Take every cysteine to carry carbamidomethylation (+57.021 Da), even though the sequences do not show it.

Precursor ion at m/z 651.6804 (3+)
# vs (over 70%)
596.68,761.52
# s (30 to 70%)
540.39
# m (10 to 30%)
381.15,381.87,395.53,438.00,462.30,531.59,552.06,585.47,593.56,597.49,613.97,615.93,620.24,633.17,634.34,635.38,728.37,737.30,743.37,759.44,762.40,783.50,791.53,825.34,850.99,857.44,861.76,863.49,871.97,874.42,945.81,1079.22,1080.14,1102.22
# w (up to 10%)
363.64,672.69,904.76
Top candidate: not identified
Neutral mass: 1952.019 Da

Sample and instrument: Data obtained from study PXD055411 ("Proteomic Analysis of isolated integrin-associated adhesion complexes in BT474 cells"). Sample organism: Homo sapiens. Measurements were performed with LTQ FT as the instrument. Fragment tolerance: 0.5 m/z.